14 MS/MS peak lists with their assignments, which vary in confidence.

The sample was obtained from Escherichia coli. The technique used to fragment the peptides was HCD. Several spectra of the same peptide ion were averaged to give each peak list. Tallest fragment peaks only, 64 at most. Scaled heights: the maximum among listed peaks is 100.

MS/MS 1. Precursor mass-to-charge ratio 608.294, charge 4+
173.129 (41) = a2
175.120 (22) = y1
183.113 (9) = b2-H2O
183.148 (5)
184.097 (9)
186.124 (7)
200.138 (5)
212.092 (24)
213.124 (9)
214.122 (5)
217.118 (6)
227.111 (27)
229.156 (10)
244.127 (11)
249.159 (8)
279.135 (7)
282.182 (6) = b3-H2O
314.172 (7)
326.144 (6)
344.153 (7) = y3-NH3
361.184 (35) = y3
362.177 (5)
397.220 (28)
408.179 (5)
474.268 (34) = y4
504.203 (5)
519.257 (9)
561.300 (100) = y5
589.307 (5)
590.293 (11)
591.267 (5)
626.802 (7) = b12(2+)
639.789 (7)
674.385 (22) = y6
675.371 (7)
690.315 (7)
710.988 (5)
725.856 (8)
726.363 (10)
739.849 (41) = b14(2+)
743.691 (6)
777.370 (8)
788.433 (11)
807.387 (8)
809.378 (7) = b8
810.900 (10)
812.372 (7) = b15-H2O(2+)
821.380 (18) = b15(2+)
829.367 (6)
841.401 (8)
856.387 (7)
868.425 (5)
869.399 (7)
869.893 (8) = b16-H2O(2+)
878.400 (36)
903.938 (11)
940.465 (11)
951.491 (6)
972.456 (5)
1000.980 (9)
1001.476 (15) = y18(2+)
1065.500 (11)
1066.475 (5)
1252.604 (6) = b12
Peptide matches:
#1 VTVEGHADERGTPEYN(deam)ISLGER: 99%

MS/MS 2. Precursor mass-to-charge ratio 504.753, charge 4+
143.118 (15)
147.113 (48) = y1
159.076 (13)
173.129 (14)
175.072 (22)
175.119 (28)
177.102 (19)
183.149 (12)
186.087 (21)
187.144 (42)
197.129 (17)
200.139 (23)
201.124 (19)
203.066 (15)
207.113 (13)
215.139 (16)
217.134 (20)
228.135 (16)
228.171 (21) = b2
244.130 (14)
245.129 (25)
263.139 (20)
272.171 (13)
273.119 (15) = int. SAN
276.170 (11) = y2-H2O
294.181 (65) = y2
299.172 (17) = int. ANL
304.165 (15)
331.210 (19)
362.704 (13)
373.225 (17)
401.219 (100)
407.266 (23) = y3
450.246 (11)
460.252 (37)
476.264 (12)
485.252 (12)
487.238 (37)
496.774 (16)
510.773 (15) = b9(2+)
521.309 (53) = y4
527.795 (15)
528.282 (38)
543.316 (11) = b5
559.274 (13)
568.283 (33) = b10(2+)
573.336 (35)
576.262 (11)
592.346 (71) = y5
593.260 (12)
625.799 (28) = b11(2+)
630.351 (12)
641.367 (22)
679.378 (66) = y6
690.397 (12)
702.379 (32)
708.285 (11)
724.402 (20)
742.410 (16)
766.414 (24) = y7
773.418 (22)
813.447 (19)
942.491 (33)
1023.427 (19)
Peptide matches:
#1 VKDSLKDSFDDSSANLFK: 99%

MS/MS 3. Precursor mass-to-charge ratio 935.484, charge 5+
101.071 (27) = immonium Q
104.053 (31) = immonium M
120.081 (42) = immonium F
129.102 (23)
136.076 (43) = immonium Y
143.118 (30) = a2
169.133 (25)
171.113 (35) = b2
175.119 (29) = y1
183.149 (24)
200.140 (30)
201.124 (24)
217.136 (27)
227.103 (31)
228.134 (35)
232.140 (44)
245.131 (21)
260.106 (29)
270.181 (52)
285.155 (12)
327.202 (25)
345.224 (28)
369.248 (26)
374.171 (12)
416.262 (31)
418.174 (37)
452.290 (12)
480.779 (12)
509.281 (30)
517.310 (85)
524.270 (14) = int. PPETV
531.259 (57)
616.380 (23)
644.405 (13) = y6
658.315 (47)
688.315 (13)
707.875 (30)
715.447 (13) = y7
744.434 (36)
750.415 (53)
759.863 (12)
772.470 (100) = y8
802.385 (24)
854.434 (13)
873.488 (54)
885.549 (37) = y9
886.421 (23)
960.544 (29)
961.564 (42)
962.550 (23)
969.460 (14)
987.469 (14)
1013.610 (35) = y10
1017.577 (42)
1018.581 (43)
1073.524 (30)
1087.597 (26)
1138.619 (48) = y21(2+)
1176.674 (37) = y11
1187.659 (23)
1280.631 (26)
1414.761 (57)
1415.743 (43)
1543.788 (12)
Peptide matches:
#1 VAIGAHPSFPDRENFGRSAM(ox)QLPPETVYAQTLYQIGALATIAR: 60%

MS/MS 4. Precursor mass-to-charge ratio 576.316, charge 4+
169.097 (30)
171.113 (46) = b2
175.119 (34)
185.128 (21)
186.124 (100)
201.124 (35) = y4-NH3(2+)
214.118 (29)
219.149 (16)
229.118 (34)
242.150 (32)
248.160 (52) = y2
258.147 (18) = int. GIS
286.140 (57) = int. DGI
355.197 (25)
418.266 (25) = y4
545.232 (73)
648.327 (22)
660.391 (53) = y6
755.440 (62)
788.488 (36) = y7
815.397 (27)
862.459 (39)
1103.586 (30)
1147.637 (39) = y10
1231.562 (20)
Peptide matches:
#1 VAGSRDGISALQMDIKIEGITK: 90%

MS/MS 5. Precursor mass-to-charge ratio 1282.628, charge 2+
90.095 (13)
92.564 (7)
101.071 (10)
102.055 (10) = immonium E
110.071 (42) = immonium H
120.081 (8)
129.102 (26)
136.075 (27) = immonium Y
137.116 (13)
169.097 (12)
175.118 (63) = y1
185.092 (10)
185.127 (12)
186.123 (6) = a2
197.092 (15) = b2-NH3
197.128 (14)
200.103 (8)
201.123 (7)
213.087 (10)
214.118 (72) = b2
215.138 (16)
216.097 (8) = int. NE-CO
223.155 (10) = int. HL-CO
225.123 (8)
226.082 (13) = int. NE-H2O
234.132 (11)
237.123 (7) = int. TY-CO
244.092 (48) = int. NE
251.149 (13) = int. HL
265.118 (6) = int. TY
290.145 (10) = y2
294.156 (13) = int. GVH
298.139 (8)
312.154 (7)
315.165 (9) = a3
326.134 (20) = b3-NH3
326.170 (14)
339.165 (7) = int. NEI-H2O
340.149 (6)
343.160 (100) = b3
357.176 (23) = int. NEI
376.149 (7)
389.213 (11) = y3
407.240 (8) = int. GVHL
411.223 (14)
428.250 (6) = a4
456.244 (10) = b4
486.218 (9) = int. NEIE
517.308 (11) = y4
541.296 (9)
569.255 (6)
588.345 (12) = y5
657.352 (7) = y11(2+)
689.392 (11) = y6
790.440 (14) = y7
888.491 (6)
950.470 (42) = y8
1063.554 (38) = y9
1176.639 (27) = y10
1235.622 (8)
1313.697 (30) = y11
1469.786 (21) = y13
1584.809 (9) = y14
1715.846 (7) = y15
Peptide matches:
#1 VNEIETYMDGVHLIC(cam)TTAKVDR: 99%

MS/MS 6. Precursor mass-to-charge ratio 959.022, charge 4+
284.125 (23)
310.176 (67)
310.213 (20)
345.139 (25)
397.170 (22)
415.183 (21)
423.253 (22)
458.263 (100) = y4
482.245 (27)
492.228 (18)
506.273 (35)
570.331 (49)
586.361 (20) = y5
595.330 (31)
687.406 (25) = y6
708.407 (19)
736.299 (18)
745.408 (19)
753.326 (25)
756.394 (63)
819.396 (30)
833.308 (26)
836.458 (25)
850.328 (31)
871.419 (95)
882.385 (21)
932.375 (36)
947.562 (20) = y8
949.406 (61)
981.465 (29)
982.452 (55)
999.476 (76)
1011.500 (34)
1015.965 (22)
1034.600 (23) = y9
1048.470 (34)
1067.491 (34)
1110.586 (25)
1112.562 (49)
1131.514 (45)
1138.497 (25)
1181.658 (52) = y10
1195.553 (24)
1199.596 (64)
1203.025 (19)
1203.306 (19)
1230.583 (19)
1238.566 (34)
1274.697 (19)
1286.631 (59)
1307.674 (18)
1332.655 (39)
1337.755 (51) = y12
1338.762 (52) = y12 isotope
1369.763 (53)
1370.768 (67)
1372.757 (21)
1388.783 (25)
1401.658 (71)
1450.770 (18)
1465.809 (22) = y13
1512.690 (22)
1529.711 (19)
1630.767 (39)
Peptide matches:
#1 VQPGMPVIILTAHGSIPDAVAATQQGVFSFLTKPVDK: 60%

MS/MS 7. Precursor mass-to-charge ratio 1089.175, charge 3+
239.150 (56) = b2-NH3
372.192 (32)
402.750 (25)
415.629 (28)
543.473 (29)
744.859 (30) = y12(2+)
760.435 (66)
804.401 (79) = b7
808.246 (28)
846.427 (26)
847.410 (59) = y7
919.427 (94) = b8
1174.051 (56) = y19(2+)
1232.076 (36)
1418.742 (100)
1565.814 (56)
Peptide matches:
#1 VRGFTQDDAHIFC(cam)TEEQIRDEVNGC(cam)IR: 60%

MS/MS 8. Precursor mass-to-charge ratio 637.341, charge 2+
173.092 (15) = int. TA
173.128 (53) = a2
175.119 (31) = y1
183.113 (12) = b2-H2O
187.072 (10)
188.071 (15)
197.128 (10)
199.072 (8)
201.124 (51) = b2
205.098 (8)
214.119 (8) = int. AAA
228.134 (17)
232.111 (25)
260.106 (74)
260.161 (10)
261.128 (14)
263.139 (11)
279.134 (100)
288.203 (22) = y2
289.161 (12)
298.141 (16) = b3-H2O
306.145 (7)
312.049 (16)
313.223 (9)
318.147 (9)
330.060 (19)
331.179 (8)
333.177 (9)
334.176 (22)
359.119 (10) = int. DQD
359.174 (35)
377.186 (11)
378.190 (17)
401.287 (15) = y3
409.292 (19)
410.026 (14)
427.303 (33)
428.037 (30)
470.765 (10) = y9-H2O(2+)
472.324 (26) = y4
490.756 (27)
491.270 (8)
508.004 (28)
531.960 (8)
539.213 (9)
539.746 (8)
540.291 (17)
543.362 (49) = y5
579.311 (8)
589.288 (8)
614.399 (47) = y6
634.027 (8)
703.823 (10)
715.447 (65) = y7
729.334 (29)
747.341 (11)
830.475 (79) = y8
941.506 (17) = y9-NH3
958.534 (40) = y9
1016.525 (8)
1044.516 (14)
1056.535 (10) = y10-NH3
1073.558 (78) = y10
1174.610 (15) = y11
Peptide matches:
#1 VTDQDTAAAILR: 99%

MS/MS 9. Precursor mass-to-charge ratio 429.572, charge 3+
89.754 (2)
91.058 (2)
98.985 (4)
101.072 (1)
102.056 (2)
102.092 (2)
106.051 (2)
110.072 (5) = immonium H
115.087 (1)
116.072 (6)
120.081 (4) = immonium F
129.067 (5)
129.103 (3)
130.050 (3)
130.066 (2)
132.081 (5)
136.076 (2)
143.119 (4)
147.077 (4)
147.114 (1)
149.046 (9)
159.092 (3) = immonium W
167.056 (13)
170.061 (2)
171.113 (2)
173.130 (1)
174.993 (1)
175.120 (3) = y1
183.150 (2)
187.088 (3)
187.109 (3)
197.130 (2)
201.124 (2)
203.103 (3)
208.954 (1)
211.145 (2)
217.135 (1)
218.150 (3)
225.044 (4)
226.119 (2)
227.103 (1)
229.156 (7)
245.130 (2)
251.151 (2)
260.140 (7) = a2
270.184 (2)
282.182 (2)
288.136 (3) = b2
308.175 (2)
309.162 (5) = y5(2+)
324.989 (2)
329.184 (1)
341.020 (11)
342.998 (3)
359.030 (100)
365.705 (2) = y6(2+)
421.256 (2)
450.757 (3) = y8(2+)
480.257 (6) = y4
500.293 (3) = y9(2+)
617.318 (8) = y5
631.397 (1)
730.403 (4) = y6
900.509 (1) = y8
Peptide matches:
#1 TWVGIIHSFAR: 99%

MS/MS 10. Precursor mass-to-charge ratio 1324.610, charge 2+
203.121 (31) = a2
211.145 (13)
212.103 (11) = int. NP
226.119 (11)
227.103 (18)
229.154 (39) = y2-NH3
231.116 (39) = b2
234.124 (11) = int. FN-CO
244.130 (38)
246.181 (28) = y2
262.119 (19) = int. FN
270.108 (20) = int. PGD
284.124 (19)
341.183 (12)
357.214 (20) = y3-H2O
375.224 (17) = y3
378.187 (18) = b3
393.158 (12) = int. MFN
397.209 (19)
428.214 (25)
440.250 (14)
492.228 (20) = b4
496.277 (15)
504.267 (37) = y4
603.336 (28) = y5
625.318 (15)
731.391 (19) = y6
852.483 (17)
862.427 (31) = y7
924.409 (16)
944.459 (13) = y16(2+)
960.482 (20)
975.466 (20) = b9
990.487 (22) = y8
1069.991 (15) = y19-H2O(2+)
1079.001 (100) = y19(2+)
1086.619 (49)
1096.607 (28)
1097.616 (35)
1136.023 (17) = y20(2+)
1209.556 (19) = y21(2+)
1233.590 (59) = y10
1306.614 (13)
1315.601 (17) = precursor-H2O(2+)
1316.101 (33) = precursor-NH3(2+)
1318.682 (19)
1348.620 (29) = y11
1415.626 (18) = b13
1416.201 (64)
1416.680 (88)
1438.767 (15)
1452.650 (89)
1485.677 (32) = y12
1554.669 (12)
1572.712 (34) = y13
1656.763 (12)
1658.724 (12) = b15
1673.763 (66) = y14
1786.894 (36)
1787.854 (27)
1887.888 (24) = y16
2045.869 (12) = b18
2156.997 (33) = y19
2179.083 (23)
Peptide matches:
#1 VMFNPGDTITSHDGWQMQVEEVK: 99%

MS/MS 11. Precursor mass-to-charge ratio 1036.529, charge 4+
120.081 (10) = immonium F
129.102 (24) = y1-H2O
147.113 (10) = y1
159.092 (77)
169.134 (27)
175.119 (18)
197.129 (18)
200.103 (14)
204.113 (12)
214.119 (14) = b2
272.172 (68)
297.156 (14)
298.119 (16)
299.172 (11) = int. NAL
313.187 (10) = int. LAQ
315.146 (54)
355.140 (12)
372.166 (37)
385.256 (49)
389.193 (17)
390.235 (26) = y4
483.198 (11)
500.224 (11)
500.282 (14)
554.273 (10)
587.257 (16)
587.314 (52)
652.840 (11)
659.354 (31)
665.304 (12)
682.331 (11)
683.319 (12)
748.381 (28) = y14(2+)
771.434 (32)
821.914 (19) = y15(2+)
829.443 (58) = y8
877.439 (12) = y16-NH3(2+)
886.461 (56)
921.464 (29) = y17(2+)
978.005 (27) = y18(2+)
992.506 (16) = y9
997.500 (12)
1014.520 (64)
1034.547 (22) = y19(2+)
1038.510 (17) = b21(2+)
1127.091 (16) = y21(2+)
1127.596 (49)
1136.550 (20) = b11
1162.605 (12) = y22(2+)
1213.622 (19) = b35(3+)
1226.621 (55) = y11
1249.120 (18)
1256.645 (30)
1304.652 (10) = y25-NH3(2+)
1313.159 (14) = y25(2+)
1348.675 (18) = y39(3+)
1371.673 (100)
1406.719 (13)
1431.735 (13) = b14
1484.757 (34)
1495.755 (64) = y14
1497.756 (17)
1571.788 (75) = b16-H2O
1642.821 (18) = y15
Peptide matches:
#1 VNGNAGSFFKNPVVSAETANALLAQFPTAPHYPQVDGSVK: 90%

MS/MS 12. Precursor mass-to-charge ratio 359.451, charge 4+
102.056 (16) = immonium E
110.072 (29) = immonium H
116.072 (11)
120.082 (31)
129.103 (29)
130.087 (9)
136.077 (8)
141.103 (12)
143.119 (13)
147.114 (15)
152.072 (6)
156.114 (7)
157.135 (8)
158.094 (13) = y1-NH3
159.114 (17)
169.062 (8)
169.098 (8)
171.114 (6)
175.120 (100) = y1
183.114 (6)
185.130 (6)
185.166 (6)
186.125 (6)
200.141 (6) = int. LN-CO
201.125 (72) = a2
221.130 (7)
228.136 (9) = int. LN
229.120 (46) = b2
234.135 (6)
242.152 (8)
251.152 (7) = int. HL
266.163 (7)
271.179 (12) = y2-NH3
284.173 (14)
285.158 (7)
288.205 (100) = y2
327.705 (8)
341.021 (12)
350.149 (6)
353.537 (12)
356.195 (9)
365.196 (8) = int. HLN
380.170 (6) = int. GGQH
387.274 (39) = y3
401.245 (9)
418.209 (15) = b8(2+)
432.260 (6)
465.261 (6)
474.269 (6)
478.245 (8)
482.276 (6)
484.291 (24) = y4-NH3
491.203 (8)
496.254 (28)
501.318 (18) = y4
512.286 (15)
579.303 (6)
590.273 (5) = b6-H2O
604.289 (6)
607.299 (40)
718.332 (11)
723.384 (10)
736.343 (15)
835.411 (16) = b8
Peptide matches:
#1 VEGGQHLNVNVLR: 99%

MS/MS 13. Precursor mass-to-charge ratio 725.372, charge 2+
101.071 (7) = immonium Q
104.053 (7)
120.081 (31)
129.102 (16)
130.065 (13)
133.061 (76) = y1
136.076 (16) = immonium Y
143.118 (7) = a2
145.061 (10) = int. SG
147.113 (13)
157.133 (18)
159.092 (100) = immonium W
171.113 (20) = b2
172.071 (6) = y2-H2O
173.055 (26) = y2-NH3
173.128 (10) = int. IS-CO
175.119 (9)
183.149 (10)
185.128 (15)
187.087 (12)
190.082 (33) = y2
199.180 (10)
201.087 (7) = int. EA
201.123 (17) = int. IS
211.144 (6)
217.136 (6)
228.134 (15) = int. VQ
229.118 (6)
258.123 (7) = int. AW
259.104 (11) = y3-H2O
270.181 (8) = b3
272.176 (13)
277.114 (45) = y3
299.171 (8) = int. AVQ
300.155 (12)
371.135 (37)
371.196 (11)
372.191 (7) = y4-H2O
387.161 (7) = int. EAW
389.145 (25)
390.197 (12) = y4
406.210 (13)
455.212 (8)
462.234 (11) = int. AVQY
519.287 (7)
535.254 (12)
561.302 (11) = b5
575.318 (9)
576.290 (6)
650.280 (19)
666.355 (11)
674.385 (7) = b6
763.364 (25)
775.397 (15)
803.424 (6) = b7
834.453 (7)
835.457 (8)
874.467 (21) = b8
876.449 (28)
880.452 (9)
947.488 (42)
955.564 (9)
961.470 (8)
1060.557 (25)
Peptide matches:
#1 VAVQYIEAWISGN: 99%

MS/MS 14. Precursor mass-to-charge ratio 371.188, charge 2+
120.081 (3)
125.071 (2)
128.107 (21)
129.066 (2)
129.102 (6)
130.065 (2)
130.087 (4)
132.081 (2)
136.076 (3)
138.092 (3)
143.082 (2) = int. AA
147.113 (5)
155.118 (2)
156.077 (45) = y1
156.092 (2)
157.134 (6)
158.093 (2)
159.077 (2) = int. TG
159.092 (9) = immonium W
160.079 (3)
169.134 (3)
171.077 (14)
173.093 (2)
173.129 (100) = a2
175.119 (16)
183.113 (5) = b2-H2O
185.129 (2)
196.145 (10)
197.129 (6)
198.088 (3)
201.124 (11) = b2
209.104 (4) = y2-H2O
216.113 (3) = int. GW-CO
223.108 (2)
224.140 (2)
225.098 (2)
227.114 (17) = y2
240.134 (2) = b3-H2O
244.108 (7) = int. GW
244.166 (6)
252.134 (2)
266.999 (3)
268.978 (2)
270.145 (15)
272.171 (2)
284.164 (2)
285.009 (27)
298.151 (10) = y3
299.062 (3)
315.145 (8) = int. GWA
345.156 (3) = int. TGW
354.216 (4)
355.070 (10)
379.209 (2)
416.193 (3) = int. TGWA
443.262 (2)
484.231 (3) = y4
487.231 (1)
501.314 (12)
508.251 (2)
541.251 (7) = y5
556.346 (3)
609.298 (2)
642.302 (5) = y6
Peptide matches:
#1 VTGWAAH: 99%